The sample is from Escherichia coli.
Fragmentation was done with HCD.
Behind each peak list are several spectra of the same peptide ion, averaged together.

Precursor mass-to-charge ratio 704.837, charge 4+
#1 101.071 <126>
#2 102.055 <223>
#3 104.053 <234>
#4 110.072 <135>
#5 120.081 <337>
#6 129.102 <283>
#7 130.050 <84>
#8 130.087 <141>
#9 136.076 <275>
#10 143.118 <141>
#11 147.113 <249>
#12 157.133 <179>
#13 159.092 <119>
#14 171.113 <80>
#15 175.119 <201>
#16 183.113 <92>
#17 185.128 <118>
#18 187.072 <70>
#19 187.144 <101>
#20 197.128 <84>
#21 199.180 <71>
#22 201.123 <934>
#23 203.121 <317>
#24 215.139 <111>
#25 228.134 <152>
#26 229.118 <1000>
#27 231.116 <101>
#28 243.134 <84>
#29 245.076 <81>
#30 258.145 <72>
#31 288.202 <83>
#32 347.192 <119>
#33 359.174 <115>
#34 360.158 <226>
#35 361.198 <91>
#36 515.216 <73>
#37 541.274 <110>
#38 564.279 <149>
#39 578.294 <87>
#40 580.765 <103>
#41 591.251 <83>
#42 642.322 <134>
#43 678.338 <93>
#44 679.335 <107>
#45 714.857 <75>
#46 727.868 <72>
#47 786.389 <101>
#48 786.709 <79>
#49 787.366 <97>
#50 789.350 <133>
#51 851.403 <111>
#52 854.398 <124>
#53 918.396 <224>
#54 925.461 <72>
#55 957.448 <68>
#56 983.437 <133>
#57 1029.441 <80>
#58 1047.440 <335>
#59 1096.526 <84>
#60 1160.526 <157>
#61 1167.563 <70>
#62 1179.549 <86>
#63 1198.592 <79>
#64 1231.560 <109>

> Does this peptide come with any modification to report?
Yes, it is modified: oxidation on M19.

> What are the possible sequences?
1. VEMVQIVRPEDSMAALEEM(ox)TGHAEK (high)

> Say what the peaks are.
101.071 = imm. Q, 102.055 = imm. E, 104.053 = imm. M, 110.072 = imm. H, 129.102 = y1-H2O, 130.087 = y1-NH3, 147.113 = y1, 157.133 = int(AL-CO), 185.128 = int(AL), 201.123 = a2, 203.121 = int(MV-CO), 215.139 = int(LE-CO), 228.134 = int(VQ), 229.118 = b2, 231.116 = int(MV), 243.134 = int(LE), 245.076 = int(ED), 258.145 = y2-H2O, 347.192 = y3, 359.174 = int(MVQ), 360.158 = b3, 515.216 = y9-H2O 2+, 541.274 = y5, 580.765 = y10 2+, 642.322 = y6, 786.709 = y21 3+, 789.350 = y7, 854.398 = y8-CH4SO, 918.396 = y8, 983.437 = y9-CH4SO, 1047.440 = y9, 1096.526 = y10-CH4SO, 1160.526 = y10, 1167.563 = y11-CH4SO, 1179.549 = y21 2+, 1231.560 = y11